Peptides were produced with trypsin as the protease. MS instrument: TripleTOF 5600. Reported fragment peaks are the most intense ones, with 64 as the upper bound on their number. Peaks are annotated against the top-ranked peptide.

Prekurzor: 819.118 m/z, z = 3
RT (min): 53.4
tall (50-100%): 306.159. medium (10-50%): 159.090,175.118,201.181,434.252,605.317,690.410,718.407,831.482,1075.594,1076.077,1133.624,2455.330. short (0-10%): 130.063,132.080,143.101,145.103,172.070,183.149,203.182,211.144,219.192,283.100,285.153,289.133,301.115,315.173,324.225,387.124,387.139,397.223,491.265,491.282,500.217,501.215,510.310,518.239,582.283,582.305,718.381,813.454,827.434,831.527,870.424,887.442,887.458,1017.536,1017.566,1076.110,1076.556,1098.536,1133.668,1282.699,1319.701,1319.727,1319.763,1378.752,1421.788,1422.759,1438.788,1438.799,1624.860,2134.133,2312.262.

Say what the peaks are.
175.118 → y1
306.159 → y2
518.239 → y4
887.458 → y7
1438.788 → y12
1624.860 → y13
434.252 → b1
491.282 → b2
605.317 → b3
718.407 → b4
831.482 → b5
1017.566 → b6
1075.594 → b16²⁺
289.133 → y2-NH3
501.215 → y4-NH3
870.424 → y7-NH3
1098.536 → y9-NH3
690.410 → a4
813.454 → p-NH3³⁺
2455.330 → p
172.070 → internal GN
183.149 → internal PL-CO
211.144 → internal PL
285.153 → internal GNL
324.225 → internal PLL
397.223 → internal IWP
510.310 → internal LIWP
159.090 → Imm-W

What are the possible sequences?
[iTRAQ8plex]-EGNLIWPLLLDNVRPDMR (0.99)